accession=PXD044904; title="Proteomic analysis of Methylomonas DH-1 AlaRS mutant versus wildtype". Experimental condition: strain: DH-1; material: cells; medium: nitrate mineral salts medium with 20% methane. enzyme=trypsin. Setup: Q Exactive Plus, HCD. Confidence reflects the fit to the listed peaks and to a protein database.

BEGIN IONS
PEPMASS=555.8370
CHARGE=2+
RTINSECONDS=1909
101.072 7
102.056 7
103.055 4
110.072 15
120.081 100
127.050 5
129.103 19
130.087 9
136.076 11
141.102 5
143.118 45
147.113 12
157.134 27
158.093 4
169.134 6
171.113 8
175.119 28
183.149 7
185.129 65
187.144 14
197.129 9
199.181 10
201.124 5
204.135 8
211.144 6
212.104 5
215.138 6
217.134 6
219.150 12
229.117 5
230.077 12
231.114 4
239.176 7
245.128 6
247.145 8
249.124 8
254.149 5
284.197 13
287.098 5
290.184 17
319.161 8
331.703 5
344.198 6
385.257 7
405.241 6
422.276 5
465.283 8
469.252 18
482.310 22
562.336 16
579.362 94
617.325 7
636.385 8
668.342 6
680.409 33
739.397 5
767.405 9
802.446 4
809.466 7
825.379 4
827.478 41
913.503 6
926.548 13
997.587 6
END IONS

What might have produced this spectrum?
IAVFTPPPIR
Probability correct: 0.99

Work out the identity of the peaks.
120.081 F immonium, 143.118 internal-AV-CO, 157.134 a2, 158.093 y1-NH3, 171.113 internal-AV, 175.119 y1, 183.149 internal-PI-CO, 185.129 b2, 211.144 internal-PI, 219.150 internal-VF-CO, 231.114 internal-FT-H2O, 247.145 internal-VF, 249.124 internal-FT, 284.197 b3, 290.184 y5++, 331.703 y6-H2O++, 385.257 y3, 405.241 y7-H2O++, 465.283 y4-NH3, 482.310 y4, 562.336 y5-NH3, 579.362 y5, 680.409 y6, 809.466 y7-H2O, 827.478 y7, 926.548 y8, 997.587 y9

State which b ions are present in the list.
b2 and b3.

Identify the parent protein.
Efflux pump membrane transporter (A1356_17815, A0A291IGY6, Methylomonas koyamae), residues 673 to 682; it is shared, with other genes numbering 1.

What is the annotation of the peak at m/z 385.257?
The peak at m/z 385.257 comes from y3, that is, the last 3 residues (PIR), charge 1+.